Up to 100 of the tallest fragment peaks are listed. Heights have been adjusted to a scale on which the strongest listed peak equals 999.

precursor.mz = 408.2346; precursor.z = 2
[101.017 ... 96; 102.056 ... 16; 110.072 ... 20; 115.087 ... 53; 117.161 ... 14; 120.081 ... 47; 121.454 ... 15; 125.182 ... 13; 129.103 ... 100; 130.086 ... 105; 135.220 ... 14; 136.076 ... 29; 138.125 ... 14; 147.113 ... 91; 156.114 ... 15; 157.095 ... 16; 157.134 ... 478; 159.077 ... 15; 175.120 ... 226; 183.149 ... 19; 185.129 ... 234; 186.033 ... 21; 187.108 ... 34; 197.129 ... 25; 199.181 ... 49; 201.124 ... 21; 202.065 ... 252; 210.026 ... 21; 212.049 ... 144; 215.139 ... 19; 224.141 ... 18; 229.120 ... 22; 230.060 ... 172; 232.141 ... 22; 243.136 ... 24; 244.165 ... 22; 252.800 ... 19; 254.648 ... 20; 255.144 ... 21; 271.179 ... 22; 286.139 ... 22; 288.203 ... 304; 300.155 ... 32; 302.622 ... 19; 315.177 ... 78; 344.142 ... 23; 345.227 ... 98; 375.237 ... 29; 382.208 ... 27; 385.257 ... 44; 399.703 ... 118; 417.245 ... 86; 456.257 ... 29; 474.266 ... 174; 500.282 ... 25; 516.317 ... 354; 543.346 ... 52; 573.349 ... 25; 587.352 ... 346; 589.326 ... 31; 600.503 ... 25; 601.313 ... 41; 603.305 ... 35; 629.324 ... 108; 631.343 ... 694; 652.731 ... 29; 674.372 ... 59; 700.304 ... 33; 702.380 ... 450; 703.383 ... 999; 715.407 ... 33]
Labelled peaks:
* 175.120 = y1 +R
* 288.203 = y2 +L
* 417.245 = y3 +E
* 516.317 = y4 +V
* 631.343 = y5 +D
* 702.380 = y6 +A
* 185.129 = b2 +IA
* 300.155 = b3 +D
* 271.179 = y2-NH3
* 157.134 = a2
* 201.124 = int(VE-CO)
* 215.139 = int(EL-CO)
* 229.120 = int(VE)
* 243.136 = int(EL)
* 286.139 = int(ADV)
* 102.056 = imm. E
Candidate: IADVELR (0.99)
Modified residues: none
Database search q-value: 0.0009
Observed mass: 814.455 Da

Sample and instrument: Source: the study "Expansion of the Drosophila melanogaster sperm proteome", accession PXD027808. The sample material stems from Drosophila melanogaster. Recorded for this sample: strain: w1118; material: sperm from seminal vesicles; time: 7 days old; medium: cornmeal medium. Proteolysis: trypsin. Mass spectrometer used: Q Exactive.